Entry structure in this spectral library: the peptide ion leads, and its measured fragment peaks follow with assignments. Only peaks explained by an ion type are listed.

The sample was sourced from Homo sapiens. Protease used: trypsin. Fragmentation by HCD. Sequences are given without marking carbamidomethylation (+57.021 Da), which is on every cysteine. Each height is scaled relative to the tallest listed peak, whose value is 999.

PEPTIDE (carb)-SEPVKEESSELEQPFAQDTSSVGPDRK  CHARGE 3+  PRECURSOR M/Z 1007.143
mz 129.102 intensity 83 = y1-H2O
mz 169.134 intensity 102 = int(PV-CO)
mz 197.129 intensity 65 = int(PV)
mz 217.083 intensity 59 = int(ES)
mz 217.134 intensity 188 = int(PF-CO)
mz 242.077 intensity 135 = b2-H2O
mz 243.134 intensity 111 = int(EL)
mz 245.129 intensity 160 = int(PF)
mz 303.214 intensity 232 = y2
mz 316.166 intensity 131 = int(PFA)
mz 325.224 intensity 110 = int(PVK)
mz 357.140 intensity 100 = b3
mz 371.194 intensity 53 = y7-NH3++
mz 444.222 intensity 120 = int(QPFA)
mz 515.295 intensity 79 = y4
mz 559.251 intensity 137 = int(PFAQD)
mz 564.248 intensity 57 = b10-H2O++
mz 572.315 intensity 381 = y5
mz 630.809 intensity 91 = y12++
mz 670.344 intensity 79 = int(PVKEES)
mz 671.385 intensity 93 = y6
mz 713.350 intensity 59 = b6
mz 743.869 intensity 66 = y14-H2O++
mz 744.366 intensity 74 = y14-NH3++
mz 752.873 intensity 503 = y14++
mz 758.419 intensity 127 = y7
mz 807.897 intensity 97 = y15-H2O++
mz 808.393 intensity 148 = y15-NH3++
mz 842.392 intensity 77 = b7
mz 845.447 intensity 208 = y8
mz 946.495 intensity 397 = y9
mz 998.451 intensity 66 = b9-H2O
mz 1061.525 intensity 337 = y10
mz 1145.495 intensity 266 = b10
mz 1189.582 intensity 294 = y11
mz 1258.583 intensity 73 = b11
mz 1260.618 intensity 328 = y12
mz 1282.613 intensity 71 = y23++
mz 1387.615 intensity 99 = b12
mz 1407.684 intensity 195 = y13
mz 1487.721 intensity 66 = y14-NH3
mz 1504.739 intensity 999 = y14
mz 1515.676 intensity 92 = b13
mz 1615.787 intensity 89 = y15-NH3
mz 1632.805 intensity 56 = y15
Posterior probability: 99%

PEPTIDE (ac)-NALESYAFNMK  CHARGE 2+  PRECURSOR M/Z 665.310
mz 102.055 intensity 148 = immonium E
mz 120.081 intensity 387 = immonium F
mz 129.102 intensity 308 = y1-H2O
mz 130.086 intensity 162 = y1-NH3
mz 136.076 intensity 383 = immonium Y
mz 147.113 intensity 287 = y1
mz 157.134 intensity 89 = int(AL-CO)
mz 185.128 intensity 95 = int(AL)
mz 200.103 intensity 440 = a2
mz 210.087 intensity 721 = b2-H2O
mz 228.098 intensity 999 = b2
mz 251.102 intensity 80 = int(SY)
mz 262.116 intensity 72 = int(FN)
mz 278.153 intensity 171 = y2
mz 313.187 intensity 248 = a3
mz 322.140 intensity 81 = int(SYA)
mz 323.172 intensity 188 = b3-H2O
mz 324.153 intensity 89 = b3-NH3
mz 341.182 intensity 248 = b3
mz 375.169 intensity 110 = y3-NH3
mz 392.196 intensity 233 = y3
mz 470.224 intensity 102 = b4
mz 539.263 intensity 196 = y4
mz 610.301 intensity 198 = y5
mz 773.363 intensity 167 = y6
mz 860.395 intensity 370 = y7
mz 971.426 intensity 100 = y8-H2O
mz 989.438 intensity 383 = y8
mz 1102.526 intensity 150 = y9
Posterior probability: 99%